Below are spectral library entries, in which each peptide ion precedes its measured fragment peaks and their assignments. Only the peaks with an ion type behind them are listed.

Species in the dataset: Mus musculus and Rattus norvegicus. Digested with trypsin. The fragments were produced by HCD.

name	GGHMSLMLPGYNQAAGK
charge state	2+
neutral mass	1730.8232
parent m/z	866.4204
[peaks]
  (101.071, 11%) "imm(Q)"
  (110.071, 21%) "imm(H)"
  (129.101, 40%) "y1-H2O"
  (130.086, 14%) "y1-NH3"
  (136.076, 32%) "imm(Y)"
  (147.113, 17%) "y1"
  (234.099, 16%) "b3-H2O"
  (252.109, 51%) "b3"
  (355.156, 21%) "a4"
  (383.149, 22%) "b4"
  (470.183, 20%) "b5"
  (565.258, 19%) "b6-H2O"
  (583.264, 26%) "b6"
  (714.307, 34%) "b7"
  (827.387, 35%) "b8"
  (905.441, 100%) "y9"
  (1018.524, 28%) "y10"
  (1349.678, 17%) "y13"
Conf.: 0.99

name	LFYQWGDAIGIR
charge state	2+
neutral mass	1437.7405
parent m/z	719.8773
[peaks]
  (101.071, 14%) "imm(Q)"
  (120.081, 67%) "imm(F)"
  (136.075, 74%) "imm(Y)"
  (143.118, 12%) "IG-CO internal"
  (157.133, 5%) "AI-CO internal"
  (159.077, 5%) "DA-CO internal"
  (159.091, 16%) "imm(W)"
  (171.112, 5%) "IG internal"
  (175.118, 34%) "y1"
  (185.128, 6%) "AI internal"
  (187.070, 5%) "DA internal"
  (233.164, 62%) "a2"
  (261.159, 46%) "b2"
  (288.204, 5%) "y2"
  (292.130, 30%) "YQ internal"
  (345.225, 20%) "y3"
  (424.220, 8%) "b3"
  (458.307, 5%) "y4"
  (499.265, 11%) "y9-H2O 2+"
  (529.344, 32%) "y5"
  (644.367, 6%) "y6"
  (701.393, 58%) "y7"
  (702.388, 12%) "y7 iso1"
  (887.471, 100%) "y8"
  (997.525, 6%) "y9-H2O"
  (998.504, 16%) "y9-NH3"
  (1015.528, 31%) "y9"
  (1161.555, 5%) "y10-NH3"
  (1178.594, 32%) "y10"
Conf.: 0.99

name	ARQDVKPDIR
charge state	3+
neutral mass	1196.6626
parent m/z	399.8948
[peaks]
  (101.071, 5%) "imm(Q)"
  (112.087, 10%) "imm(R-NH3)"
  (158.093, 14%) "y1-NH3"
  (175.119, 82%) "y1"
  (211.118, 4%) "b2-NH3"
  (228.144, 4%) "b2"
  (250.644, 18%) "y4 2+"
  (271.177, 5%) "y2-NH3"
  (288.202, 97%) "y2"
  (393.892, 4%) "p-H2O 3+"
  (403.228, 6%) "y3"
  (471.230, 100%) "b4"
  (500.282, 56%) "y4"
  (570.297, 27%) "b5"
  (698.396, 13%) "b6"
Conf.: 0.99

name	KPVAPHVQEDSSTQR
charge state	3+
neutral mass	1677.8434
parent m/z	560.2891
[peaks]
  (101.107, 16%) "a1"
  (102.055, 11%) "imm(E)"
  (110.071, 25%) "imm(H)"
  (143.118, 11%) "VA-CO internal"
  (169.133, 35%) "PV-CO internal"
  (171.113, 14%) "VA internal"
  (175.119, 54%) "y1"
  (197.128, 30%) "PV internal"
  (207.124, 7%) "PH-CO internal"
  (226.154, 9%) "b2"
  (228.133, 12%) "VQ internal"
  (235.118, 46%) "PH internal"
  (268.165, 22%) "PVA internal"
  (303.174, 7%) "y2"
  (307.175, 11%) "b6-NH3 2+"
  (307.212, 9%) "b3-H2O"
  (315.689, 34%) "b6 2+"
  (334.187, 9%) "PHV internal"
  (365.219, 18%) "b7 2+"
  (405.217, 11%) "VAPH internal"
  (493.315, 9%) "b5"
  (502.274, 17%) "PVAPH internal"
  (517.588, 32%) "y14 3+"
  (525.247, 12%) "y9 2+"
  (554.614, 26%) "p-NH3 3+"
  (554.941, 16%) "p-NH3 3+ iso1"
  (578.287, 48%) "y5"
  (593.775, 52%) "y10 2+"
  (601.343, 10%) "PVAPHV internal"
  (630.370, 19%) "b6"
  (642.301, 100%) "y11 2+"
  (677.823, 53%) "y12 2+"
  (693.314, 33%) "y6"
  (727.352, 14%) "y13 2+"
  (727.863, 8%) "y13 2+ iso1"
  (775.880, 86%) "y14 2+"
  (822.356, 46%) "y7"
  (933.380, 21%) "y8-NH3"
  (950.416, 76%) "y8"
  (1049.484, 38%) "y9"
  (1283.597, 22%) "y11"
  (1284.583, 16%) "y11 iso1"
Conf.: 0.99

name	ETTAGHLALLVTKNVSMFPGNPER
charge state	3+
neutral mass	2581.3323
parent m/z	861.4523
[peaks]
  (102.055, 26%) "a1"
  (110.071, 41%) "imm(H)"
  (120.081, 33%) "imm(F)"
  (175.118, 51%) "y1"
  (669.330, 83%) "y6"
  (710.351, 22%) "b7"
  (763.364, 18%) "b8-H2O"
  (781.384, 19%) "b8"
  (816.397, 37%) "y7"
  (894.468, 23%) "b9"
  (947.440, 30%) "y8"
  (993.537, 16%) "y18 2+"
  (1007.541, 32%) "b10"
  (1034.477, 100%) "y9"
  (1133.542, 48%) "y10"
  (1247.598, 62%) "y11"
Conf.: 0.99